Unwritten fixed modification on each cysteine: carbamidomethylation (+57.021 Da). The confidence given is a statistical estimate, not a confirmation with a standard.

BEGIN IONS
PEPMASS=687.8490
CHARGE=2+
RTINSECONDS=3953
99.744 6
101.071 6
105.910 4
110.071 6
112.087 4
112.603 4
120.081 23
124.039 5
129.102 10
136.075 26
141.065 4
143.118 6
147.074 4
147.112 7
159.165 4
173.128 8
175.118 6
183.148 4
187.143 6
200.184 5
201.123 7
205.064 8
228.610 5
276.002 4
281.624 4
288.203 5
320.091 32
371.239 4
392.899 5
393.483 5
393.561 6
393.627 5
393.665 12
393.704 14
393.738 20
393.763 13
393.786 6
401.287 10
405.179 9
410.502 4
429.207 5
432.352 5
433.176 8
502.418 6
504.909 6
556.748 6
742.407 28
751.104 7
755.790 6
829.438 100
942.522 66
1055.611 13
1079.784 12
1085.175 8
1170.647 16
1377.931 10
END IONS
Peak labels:
175.118  y1
288.203  y2
401.287  y3
742.407  y6
829.438  y7
942.522  y8
1055.611  y9
1170.647  y10
205.064  b2
320.091  b3
433.176  b4
141.065  b2-CH4SO
405.179  a4
173.128  IS-CO internal
201.123  IS internal
112.087  R-NH3 immonium
Match: GM(ox)DLISPEDLLR (secure)
Modifications: oxidation on M2; Molecular formula: C58H99N15O21S; Calculated mass: 1373.6861 Da; Error: -1.9 ppm; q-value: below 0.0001; From protein: Vacuolar protein-sorting-associated protein 36 (G4VK07); Neutral mass: 1373.683 Da

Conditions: The sample material stems from Schistosoma mansoni. Sample details: material: esophageal fragment of adult worm; time: adult, 45 days after mouse infection. The digesting enzyme was trypsin. Instrument | Q Exactive HF.